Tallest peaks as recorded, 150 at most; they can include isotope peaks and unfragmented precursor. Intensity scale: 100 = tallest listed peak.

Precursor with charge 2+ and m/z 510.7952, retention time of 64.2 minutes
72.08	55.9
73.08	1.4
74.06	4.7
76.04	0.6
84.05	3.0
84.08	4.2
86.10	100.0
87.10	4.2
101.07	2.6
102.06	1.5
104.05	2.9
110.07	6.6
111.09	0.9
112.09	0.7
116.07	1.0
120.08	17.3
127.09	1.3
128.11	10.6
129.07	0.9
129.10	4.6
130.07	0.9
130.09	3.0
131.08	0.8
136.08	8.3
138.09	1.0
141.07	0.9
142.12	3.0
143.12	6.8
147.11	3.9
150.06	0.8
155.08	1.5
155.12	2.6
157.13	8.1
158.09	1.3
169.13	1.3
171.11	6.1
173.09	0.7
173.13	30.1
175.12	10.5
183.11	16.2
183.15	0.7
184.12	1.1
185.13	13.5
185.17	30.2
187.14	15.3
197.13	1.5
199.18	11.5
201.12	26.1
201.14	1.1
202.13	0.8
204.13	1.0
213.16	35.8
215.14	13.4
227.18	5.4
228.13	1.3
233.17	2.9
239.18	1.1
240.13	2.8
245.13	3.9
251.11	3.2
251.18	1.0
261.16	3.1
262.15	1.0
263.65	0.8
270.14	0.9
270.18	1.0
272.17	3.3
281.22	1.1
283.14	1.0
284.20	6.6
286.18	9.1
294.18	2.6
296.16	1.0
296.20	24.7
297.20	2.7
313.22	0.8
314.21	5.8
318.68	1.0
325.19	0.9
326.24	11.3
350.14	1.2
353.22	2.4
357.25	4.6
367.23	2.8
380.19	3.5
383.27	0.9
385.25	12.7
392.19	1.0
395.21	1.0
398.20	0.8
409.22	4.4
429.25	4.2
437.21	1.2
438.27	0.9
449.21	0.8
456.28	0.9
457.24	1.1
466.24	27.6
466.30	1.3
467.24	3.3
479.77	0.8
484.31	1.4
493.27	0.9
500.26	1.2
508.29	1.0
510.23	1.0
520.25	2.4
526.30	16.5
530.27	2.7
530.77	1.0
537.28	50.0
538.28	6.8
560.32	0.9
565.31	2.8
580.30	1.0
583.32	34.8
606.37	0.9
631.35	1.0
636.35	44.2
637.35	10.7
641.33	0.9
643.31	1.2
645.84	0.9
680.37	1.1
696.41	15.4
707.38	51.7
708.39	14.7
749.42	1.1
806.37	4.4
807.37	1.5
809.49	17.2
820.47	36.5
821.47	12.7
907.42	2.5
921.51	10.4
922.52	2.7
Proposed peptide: VTLAVAGFSR [very strong]
Mods: none; Calculated monoisotopic mass: 1019.5764 Da; Explained intensity: 68%; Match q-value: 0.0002; Precursor neutral mass: 1019.576 Da; Residues whose order the peaks leave open: none
Identified fragments: imm. V = 72.08, imm. V iso1 = 73.08, imm. T = 74.06, imm. L/I = 86.10, imm. L/I iso1 = 87.10, int(AG-CO) = 101.07, imm. R-NH3 = 112.09, imm. F = 120.08, int(AG) = 129.07, int(AV-CO) = 143.12, int(LA-CO) = 157.13, y1-NH3 = 158.09, int(AV) = 171.11, a2 = 173.13, y1 = 175.12, b2-H2O = 183.11, b2-H2O iso1 = 184.12, int(LA) = 185.13, int(TL-CO) = 187.14, int(TL-H2O) = 197.13, b2 = 201.12, b2 iso1 = 202.13, int(TL) = 215.14, int(VAG) = 228.13, y2-NH3 = 245.13, y2 = 262.15, int(LAV) = 284.20, int(TLA) = 286.18, b3-H2O = 296.20, b3-H2O iso1 = 297.20, b3 = 314.21, y6^2 = 318.68, a4 = 357.25, b4-H2O = 367.23, b4 = 385.25, y3-NH3 = 392.19, y3 = 409.22, y4-NH3 = 449.21, y4 = 466.24, b5-H2O = 466.30, y4 iso1 = 467.24, b5 = 484.31, y5-NH3 = 520.25, y5 = 537.28, y5 iso1 = 538.28, y6 = 636.35, y6 iso1 = 637.35, y7 = 707.38, y7 iso1 = 708.39, y8 = 820.47, y8 iso1 = 821.47, y9 = 921.51, y9 iso1 = 922.52
Likely also present: LVLLGPPGAGK (2+), giving y1 = 147.11, y2 = 204.13, b2 = 213.16, b3 = 326.24, y5 = 429.25, y6 = 526.30, y7 = 583.32, y8 = 696.41, y9 = 809.49

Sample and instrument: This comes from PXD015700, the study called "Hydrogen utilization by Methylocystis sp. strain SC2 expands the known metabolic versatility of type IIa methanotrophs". Sample organism: Methylocystis hydrogenophila. Sample details: strain: SC2; material: cells. The protein sample was treated with trypsin for digestion. Spectra from Q Exactive.